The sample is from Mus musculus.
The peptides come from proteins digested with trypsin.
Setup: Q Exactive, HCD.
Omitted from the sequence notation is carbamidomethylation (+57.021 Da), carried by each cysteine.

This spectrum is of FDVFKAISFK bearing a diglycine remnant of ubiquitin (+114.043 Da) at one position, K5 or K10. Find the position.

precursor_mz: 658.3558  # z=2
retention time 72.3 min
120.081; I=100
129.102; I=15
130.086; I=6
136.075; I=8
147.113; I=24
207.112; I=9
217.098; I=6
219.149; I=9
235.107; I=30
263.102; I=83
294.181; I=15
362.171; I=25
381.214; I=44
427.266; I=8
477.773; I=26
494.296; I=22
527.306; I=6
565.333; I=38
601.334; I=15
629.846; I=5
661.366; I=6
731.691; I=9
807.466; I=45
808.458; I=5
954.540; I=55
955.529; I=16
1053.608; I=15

Take y_1 at 147.113, y_3 at 381.214 and y_5 at 565.333: this evidence fits K5 and not K10. Localized to K5: FDVFK[GG]AISFK.

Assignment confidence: firm
Peak assignments:
immonium F	120.081
y_1-H2O	129.102
y_1-NH3	130.086
y_1	147.113
a_2	235.107
b_2	263.102
y_2	294.181
b_3	362.171
y_3	381.214
int. K[GG]AI	427.266
y_7++	477.773
y_4	494.296
y_8++	527.306
y_5	565.333
y_6	807.466
y_7	954.540
y_8	1053.608